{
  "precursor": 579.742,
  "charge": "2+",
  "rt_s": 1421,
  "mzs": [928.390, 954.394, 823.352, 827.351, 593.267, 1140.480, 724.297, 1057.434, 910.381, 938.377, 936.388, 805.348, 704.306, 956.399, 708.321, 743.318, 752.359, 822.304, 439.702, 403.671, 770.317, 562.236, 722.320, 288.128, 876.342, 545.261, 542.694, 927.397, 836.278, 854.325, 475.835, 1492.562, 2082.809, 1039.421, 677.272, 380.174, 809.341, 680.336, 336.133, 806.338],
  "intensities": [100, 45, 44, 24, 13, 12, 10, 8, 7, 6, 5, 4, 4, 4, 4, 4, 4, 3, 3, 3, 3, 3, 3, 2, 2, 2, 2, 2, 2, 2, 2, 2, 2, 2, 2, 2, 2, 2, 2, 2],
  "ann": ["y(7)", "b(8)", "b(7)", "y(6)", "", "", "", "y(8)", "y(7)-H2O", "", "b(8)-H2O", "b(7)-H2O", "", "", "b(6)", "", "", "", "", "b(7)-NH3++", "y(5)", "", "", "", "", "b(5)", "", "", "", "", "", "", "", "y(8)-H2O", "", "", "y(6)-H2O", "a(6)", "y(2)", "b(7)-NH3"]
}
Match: TETGRYDMW
Match confidence: 0.99
Runners-up: none in contention
Mods: none | Elemental formula: C50H71N13O17S | Theoretical neutral mass: 1157.4812 Da | Intensity explained: 74% | Backbone bonds with an ion: 8 of 8 | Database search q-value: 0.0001 | Source protein: G-protein coupled receptor 65 (GPR65, Q8IYL9) | Residues whose order the peaks leave open: none

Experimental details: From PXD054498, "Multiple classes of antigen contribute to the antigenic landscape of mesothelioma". Sample from Homo sapiens. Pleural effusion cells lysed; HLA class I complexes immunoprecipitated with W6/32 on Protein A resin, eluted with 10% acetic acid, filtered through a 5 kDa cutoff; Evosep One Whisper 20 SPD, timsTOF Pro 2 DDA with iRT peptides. Recorded for this sample: material: pleural effusion cells; clinical group: epithelioid malignant pleural mesothelioma; extract: HLA class I peptides (W6/32 immunoprecipitation). These are peptides measured without any protease digest. Mass spectrometer used: Bruker Daltonics timsTOF series.